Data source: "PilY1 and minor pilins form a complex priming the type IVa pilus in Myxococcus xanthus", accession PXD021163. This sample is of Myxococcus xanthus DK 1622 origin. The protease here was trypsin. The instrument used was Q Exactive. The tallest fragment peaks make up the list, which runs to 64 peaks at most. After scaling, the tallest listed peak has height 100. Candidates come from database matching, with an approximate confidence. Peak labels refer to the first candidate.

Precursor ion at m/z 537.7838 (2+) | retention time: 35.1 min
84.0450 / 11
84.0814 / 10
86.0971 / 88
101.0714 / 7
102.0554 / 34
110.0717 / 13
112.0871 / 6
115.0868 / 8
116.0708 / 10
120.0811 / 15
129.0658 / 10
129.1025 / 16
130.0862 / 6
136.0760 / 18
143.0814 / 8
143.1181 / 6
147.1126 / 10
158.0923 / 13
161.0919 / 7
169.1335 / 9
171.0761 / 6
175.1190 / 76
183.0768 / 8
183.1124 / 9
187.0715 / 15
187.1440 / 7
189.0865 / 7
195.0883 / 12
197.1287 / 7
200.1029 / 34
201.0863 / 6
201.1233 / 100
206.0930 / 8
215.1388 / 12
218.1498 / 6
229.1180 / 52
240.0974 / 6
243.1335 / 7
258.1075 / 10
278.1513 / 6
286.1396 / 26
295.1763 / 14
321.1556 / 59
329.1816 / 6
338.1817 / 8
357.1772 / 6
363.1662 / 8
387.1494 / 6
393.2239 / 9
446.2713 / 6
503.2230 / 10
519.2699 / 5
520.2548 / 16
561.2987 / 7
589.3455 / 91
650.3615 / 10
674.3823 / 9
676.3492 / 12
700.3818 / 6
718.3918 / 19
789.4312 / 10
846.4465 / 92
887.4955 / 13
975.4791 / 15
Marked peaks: y1 = 175.1190 | y3 = 393.2239 | y5 = 589.3455 | y5 2+ = 295.1763 | y6 = 718.3918 | y7 = 789.4312 | y8 = 846.4465 | b2 = 229.1180 | b3 = 286.1396 | b4 = 357.1772 | y1-NH3 = 158.0923 | y6-H2O = 700.3818 | a2 = 201.1233 | a4 = 329.1816 | internal GA-CO = 101.0714 | internal GA = 129.0658 | internal PV-CO = 169.1335 | internal AE-H2O = 183.0768 | internal EG = 187.0715 | internal PV = 197.1287 | internal AE = 201.0863 | internal EGA-H2O = 240.0974 | internal EGA = 258.1075 | internal EGAE = 387.1494 | E-H2O immonium = 84.0450 | E immonium = 102.0554 | R-NH3 immonium = 112.0871 | F immonium = 120.0811
Peptide call: VEGAEPVAFR - near certain
Mods: none
Error: +2.3 ppm
From protein: Uncharacterized protein (MXAN_3025, Q1D7Y9)
Position in protein: 404-413
Neutral mass: 1073.553 Da
Residues whose order the peaks leave open: V1-E2, P6-V7, A8-F9